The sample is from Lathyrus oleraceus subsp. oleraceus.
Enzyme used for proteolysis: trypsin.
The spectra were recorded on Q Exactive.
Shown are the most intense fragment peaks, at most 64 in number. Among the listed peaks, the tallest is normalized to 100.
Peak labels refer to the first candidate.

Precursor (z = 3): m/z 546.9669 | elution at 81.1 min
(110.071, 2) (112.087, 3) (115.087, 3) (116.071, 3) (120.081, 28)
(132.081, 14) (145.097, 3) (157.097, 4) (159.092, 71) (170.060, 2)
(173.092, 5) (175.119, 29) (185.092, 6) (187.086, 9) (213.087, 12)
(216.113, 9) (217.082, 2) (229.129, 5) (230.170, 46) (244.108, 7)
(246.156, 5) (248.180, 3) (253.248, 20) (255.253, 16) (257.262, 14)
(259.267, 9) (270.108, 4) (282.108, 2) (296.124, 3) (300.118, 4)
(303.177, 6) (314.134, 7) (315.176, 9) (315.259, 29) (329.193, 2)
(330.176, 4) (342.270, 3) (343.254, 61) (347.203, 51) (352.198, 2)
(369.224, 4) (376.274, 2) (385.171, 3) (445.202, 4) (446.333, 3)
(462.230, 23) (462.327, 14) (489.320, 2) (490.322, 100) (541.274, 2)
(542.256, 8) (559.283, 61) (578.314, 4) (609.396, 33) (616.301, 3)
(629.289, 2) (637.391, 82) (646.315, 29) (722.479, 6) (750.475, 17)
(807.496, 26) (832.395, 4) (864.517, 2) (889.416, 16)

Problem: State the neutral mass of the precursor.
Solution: Take the m/z, subtract 1.00728, multiply what remains by 3, and you get 1637.879 Da.

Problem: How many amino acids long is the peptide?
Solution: It has 12 residues.

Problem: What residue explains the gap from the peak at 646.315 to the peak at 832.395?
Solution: The match is tryptophan (W): gap 186.080, residue mass 186.079.

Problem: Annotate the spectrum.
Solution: 175.119 -> y1 +R, 246.156 -> y2 +A, 347.203 -> y3 +T, 462.230 -> y4 +D, 559.283 -> y5 +P, 646.315 -> y6 +S, 832.395 -> y7 +W, 889.416 -> y8 +G, 343.254 -> b1 +(tmt)-I, 490.322 -> b2 +F, 637.391 -> b3 +F, 750.475 -> b4 +I, 807.496 -> b5 +G, 229.129 -> y2-NH3, 329.193 -> y3-H2O, 330.176 -> y3-NH3, 445.202 -> y4-NH3, 541.274 -> y5-H2O, 542.256 -> y5-NH3, 629.289 -> y6-NH3, 315.259 -> a1, 462.327 -> a2, 609.396 -> a3, 722.479 -> a4, 145.097 -> TA-CO internal, 157.097 -> SP-CO internal, 173.092 -> TA internal, 185.092 -> SP internal, 213.087 -> PD internal, 216.113 -> GW-CO internal, 217.082 -> DT internal, 244.108 -> GW internal, 282.108 -> SPD-H2O internal, 296.124 -> PDT-H2O internal, 300.118 -> SPD internal, 314.134 -> PDT internal, 385.171 -> PDTA internal, 112.087 -> immonium R-NH3, 120.081 -> immonium F, 159.092 -> immonium W, 230.170 -> intact tag

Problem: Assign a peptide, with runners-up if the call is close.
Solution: (tmt)-IFFIGWSPDTAR, near certain, 99%

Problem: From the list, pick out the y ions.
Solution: y1, y2, y3, y4, y5, y6, y7 and y8.

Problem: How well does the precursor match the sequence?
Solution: The error is +1.2 ppm relative to the theoretical m/z of 546.9662.

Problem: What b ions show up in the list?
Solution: b1, b2, b3, b4 and b5.

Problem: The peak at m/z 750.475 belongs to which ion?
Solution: The identity of the m/z 750.475 peak is b4: the first 4 residues (IFFI), charge 1+.